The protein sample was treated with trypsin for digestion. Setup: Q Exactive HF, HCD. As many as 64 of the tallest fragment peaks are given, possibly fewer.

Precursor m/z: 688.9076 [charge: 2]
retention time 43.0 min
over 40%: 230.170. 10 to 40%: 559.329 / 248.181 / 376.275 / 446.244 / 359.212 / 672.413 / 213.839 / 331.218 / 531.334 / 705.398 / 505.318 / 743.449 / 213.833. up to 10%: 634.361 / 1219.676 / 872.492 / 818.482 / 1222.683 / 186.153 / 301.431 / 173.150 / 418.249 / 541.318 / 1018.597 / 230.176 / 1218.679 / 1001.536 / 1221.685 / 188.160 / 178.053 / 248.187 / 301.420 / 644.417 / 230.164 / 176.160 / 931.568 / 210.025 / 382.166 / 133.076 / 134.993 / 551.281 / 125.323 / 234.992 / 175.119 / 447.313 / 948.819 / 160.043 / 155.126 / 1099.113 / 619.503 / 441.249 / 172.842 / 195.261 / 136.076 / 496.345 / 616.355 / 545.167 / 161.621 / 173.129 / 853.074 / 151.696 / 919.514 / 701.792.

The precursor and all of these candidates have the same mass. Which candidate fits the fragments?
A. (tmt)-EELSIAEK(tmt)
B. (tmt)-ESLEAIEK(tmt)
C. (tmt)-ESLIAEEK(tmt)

Candidate C. Matched fragment ions of the b and y series: 6 for A, 10 for B and 14 for C.

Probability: 0.99
Fragment matches: 230.17: cleaved tag, 559.33: b3, 376.28: y1, 446.24: b2, 359.21: b1, 672.41: b4, 331.22: a1, 531.33: a3, 705.40: y4, 505.32: y2, 743.45: b5, 634.36: y3, 872.49: b6, 818.48: y5, 418.25: a2, 541.32: b3-H2O, 1018.60: y7, 1001.54: b7, 644.42: a4, 931.57: y6, 616.36: y3-H2O